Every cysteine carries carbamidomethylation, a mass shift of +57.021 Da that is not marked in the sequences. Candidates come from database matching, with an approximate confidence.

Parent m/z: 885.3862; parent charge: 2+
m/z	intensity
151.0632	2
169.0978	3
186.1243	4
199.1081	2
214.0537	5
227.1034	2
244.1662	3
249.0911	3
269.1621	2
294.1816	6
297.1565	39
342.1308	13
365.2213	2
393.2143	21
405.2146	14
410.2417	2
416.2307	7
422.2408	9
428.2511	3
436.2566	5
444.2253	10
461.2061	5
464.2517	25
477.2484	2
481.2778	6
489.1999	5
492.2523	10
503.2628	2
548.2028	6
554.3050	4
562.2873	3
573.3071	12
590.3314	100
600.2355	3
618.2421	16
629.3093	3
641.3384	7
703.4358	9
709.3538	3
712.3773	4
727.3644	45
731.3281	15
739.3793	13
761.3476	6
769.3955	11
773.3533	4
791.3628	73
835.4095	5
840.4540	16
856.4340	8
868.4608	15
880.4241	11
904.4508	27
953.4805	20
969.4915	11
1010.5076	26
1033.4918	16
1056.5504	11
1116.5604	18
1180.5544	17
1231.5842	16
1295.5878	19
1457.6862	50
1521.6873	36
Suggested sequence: TM(+15.99)PEDFELPSDTM(+15.99)PK
Confidence: 0.99
Molecular formula: C75H116N16O29S2 | Precursor error: +2.4 ppm | Share of listed intensity explained: 49% | Backbone bonds with an ion: 8 of 14 | Protein: Cytochrome c oxidase, putative (BN1205_039200, B6KPB2) | Protein positions: 86-100 | Neutral mass: 1768.758 Da | Order taken from the database: T1-M2, P3-E4, P9-D11, T12-M13, P14-K15
Labelled peaks: 244.1662 y2 | 249.0911 b2 | 342.1308 internal PED | 428.2511 y4-CH4SO | 489.1999 internal PEDF | 492.2523 y4 | 548.2028 internal PSDTM(+15.99) | 618.2421 internal PEDFE | 727.3644 y7-CH4SO | 731.3281 internal PEDFEL | 761.3476 y13++ | 773.3533 y7-H2O | 791.3628 y7 | 840.4540 y8-CH4SO | 904.4508 y8 | 969.4915 y9-CH4SO | 1033.4918 y9 | 1116.5604 y10-CH4SO | 1180.5544 y10 | 1231.5842 y11-CH4SO | 1295.5878 y11 | 1457.6862 y13-CH4SO | 1521.6873 y13

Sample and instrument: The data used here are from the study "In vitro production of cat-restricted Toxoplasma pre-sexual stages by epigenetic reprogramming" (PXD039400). The study covers Homo sapiens and Toxoplasma gondii RH. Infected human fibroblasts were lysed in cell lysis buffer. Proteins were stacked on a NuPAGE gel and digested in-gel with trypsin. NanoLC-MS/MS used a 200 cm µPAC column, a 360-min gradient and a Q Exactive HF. Digest: trypsin. The measurements were made on Q Exactive HF.